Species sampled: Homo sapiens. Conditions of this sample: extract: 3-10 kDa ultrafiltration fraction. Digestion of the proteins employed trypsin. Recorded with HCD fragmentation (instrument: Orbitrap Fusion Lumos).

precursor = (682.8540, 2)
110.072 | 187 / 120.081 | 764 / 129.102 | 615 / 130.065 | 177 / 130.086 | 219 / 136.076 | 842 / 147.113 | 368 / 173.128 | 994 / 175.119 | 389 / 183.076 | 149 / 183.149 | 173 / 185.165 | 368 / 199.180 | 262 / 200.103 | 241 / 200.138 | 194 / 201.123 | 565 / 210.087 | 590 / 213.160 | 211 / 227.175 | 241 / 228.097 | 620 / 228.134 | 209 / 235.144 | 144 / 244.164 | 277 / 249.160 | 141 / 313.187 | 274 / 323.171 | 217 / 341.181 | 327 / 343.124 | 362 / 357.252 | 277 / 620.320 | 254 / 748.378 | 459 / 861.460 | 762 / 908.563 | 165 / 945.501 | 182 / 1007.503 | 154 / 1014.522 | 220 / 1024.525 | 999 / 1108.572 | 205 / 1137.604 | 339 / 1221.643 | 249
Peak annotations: y8 (1024.525) | internal SL-CO (173.128) | Y immonium (136.076) | y7 (861.460) | b2 (228.097) | b2-H2O (210.087) | internal SL (201.123) | y6 (748.378) | y1 (175.119) | y9 (1137.604) | b3 (341.181) | a3 (313.187) | y5 (620.320) | a2 (200.103) | b3-H2O (323.171) | y8-NH3 (1007.503)
Assignment: (+26)-NSLYLQMNSLR (80%)
Precursor neutral mass: 1363.693 Da